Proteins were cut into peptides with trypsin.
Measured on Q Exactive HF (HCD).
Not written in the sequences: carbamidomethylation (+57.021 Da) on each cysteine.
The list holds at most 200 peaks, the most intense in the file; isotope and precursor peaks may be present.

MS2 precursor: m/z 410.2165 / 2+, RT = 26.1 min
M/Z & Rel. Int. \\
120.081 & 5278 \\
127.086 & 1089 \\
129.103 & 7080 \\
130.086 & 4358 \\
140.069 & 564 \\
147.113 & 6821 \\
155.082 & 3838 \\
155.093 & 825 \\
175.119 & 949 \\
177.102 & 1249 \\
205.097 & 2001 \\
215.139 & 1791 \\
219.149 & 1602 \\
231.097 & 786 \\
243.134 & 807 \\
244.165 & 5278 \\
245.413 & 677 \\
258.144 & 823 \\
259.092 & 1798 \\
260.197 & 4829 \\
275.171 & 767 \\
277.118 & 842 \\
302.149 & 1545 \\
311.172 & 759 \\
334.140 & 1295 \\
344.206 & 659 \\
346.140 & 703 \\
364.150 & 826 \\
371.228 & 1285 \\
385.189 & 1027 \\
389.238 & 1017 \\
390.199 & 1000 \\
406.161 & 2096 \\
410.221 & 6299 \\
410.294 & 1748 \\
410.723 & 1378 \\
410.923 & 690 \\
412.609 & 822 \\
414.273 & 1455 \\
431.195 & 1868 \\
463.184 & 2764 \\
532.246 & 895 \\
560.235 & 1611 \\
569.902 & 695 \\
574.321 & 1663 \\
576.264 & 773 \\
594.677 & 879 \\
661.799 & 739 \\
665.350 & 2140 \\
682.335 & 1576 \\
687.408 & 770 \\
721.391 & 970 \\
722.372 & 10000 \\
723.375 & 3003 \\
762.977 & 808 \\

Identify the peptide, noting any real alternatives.
PGFEELK [almost certain, 99%]

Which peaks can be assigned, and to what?
120.081  immonium F
127.086  a2
129.103  y1-H2O
130.086  y1-NH3
147.113  y1
155.082  b2
177.102  int GF-CO
205.097  int GF
215.139  int EL-CO
231.097  int EE-CO
243.134  int EL
259.092  int EE
260.197  y2
277.118  int FE
302.149  b3
334.140  int GFE
371.228  y3-H2O
389.238  y3
406.161  int FEE
431.195  b4
463.184  int GFEE
560.235  b5
665.350  y5
722.372  y6
723.375  y6 13C